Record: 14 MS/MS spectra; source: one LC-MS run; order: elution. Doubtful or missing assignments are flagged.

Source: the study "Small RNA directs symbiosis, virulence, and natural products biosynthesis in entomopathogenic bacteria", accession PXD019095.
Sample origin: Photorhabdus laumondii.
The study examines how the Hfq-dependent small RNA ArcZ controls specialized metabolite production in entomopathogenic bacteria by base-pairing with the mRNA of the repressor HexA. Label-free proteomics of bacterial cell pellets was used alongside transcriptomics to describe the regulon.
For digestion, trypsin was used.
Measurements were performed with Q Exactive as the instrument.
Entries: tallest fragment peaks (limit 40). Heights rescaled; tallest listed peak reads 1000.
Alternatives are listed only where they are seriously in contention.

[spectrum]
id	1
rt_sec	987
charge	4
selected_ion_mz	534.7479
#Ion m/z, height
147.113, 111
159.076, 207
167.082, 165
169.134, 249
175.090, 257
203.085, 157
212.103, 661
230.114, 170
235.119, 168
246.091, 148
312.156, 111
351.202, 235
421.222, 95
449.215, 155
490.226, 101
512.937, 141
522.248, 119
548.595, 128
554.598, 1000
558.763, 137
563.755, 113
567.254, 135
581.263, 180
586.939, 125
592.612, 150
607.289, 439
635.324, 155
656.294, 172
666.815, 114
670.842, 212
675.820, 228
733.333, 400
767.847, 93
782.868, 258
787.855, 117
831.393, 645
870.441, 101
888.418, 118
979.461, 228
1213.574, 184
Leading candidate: unknown
Neutral mass: 2134.962 Da

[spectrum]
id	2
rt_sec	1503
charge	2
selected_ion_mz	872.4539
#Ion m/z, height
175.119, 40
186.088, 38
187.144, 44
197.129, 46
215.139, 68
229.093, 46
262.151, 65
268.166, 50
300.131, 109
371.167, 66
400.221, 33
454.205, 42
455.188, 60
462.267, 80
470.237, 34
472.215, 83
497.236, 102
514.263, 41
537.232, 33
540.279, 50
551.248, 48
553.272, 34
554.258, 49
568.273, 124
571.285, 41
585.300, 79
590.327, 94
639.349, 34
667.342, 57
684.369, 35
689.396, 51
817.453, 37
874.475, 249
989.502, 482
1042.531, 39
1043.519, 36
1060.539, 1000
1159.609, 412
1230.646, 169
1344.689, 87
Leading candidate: no peptide assigned
Neutral mass: 1742.893 Da

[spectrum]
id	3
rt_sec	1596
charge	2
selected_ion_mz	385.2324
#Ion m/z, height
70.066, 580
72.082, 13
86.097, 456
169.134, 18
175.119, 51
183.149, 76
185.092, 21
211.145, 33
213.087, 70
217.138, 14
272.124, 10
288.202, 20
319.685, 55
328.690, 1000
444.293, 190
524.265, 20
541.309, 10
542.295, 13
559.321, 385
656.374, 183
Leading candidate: [Gln->pyro-Glu]-QVSLALR
Match probability: 0.60
Neutral mass: 768.450 Da
Explained peaks:
175.119  y1
288.202  y2
72.082  V immonium
86.097  L/I immonium

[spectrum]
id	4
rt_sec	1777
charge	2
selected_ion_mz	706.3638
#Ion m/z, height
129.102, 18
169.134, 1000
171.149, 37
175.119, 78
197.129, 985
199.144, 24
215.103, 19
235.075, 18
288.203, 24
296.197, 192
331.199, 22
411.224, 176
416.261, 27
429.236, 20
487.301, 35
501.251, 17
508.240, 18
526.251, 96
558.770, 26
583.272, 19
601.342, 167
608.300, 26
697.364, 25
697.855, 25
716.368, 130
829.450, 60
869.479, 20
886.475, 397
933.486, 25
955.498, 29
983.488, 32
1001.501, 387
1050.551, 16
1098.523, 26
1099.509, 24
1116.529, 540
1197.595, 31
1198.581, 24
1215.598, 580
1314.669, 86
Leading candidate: not identified
Neutral mass: 1410.713 Da

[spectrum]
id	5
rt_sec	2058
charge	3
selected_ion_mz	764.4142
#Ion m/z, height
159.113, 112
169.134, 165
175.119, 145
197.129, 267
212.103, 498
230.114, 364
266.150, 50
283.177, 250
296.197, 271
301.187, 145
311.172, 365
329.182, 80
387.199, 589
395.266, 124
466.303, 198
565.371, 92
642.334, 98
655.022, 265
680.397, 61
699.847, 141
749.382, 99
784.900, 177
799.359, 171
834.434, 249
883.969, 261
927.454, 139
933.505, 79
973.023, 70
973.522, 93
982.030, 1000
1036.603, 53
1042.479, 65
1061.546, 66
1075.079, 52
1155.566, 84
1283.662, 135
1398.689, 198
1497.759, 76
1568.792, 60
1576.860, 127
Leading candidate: unidentified
Neutral mass: 2290.221 Da

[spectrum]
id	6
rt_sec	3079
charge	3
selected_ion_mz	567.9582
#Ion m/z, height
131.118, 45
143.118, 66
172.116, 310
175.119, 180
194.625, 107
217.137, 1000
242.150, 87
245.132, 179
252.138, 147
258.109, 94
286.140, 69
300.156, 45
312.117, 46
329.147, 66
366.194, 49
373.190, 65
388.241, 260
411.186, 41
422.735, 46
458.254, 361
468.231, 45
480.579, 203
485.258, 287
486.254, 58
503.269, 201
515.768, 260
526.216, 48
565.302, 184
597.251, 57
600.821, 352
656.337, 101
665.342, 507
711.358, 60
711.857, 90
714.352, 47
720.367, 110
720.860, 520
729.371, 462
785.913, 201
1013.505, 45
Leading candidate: unassigned
Neutral mass: 1700.853 Da

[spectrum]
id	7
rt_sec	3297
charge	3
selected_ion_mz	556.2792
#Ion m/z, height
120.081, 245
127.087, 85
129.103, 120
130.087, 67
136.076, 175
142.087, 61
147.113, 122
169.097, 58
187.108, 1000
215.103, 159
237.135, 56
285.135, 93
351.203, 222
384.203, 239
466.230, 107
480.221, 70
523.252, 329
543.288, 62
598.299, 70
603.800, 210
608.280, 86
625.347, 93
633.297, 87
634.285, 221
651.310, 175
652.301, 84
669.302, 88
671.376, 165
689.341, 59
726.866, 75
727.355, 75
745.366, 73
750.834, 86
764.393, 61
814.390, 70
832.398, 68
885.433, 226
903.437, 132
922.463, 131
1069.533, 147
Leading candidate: none found
Neutral mass: 1665.816 Da

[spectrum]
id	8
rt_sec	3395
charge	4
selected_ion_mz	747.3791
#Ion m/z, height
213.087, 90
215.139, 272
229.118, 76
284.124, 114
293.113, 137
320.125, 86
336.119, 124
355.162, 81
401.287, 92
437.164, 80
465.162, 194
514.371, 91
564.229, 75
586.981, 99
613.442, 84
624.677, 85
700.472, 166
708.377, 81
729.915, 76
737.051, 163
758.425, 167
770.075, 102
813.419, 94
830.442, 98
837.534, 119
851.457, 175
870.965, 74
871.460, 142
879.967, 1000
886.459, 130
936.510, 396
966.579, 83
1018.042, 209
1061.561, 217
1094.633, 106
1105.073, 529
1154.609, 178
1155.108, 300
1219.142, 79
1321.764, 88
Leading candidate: unassigned
Neutral mass: 2985.487 Da

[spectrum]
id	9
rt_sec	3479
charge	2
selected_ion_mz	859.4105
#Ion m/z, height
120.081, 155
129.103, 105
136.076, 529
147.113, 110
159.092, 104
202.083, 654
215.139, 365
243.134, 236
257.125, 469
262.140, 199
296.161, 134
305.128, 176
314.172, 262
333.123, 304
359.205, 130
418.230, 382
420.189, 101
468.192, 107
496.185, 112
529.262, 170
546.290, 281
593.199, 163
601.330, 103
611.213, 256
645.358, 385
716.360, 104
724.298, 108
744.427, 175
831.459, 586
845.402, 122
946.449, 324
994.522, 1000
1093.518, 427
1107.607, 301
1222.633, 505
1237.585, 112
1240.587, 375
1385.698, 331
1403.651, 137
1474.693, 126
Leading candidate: not identified
Neutral mass: 1716.806 Da

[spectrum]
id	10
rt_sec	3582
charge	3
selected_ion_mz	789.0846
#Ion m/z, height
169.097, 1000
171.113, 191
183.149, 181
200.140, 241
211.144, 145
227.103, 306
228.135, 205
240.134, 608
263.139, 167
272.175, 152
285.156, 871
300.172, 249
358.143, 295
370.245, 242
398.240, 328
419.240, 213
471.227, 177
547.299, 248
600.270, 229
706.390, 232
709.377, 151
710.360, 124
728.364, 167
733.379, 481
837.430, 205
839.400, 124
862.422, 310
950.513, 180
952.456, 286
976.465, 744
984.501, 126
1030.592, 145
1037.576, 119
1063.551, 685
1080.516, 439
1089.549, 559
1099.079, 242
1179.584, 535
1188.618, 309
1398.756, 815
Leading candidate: no peptide assigned
Neutral mass: 2364.232 Da
Part of the spectrum fits: GINIVQDMGGGFLQK (2+, m/z 788.91): b2 171.113, b3 285.156, b4 398.240, y7 706.390, y8 837.430, y9 952.456, y10 1080.516, y11 1179.584

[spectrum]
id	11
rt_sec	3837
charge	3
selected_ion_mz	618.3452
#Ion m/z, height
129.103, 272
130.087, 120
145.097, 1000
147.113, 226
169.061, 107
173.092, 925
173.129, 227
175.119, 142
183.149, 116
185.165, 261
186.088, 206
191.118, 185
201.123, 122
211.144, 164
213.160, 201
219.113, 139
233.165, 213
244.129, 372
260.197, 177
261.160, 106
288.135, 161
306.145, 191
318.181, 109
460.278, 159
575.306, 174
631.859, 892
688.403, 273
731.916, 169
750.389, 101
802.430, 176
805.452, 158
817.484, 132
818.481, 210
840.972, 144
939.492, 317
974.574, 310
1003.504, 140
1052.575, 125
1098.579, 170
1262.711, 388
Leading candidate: unknown
Neutral mass: 1852.014 Da

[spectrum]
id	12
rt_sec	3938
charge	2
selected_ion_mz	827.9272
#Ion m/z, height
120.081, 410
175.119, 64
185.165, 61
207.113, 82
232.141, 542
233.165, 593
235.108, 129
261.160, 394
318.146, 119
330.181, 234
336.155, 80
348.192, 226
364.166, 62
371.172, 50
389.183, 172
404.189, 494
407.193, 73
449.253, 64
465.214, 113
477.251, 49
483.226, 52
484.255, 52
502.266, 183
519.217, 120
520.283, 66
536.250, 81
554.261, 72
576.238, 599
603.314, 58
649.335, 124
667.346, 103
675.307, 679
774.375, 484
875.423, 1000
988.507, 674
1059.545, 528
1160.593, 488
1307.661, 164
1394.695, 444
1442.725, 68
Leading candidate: not identified
Neutral mass: 1653.840 Da

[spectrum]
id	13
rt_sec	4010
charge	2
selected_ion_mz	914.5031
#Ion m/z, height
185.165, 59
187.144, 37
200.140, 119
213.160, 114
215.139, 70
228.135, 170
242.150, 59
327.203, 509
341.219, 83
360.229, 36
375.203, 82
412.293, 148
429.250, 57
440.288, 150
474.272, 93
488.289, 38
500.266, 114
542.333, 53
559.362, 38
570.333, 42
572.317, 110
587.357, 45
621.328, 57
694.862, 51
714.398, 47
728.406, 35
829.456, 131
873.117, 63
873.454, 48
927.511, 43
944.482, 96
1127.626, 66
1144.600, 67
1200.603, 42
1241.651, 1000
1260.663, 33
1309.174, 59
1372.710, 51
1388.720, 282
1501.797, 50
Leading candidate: unidentified
Neutral mass: 1826.992 Da

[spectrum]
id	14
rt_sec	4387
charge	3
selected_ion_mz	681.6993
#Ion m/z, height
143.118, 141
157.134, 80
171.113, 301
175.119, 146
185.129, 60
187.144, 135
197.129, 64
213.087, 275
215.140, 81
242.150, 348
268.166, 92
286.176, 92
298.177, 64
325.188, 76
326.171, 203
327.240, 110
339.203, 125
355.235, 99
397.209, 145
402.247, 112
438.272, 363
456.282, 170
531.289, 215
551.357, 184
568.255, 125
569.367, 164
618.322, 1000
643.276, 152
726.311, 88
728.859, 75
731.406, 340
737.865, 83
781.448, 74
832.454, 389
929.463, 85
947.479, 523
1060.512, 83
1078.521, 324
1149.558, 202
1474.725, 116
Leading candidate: no peptide assigned
Neutral mass: 2042.076 Da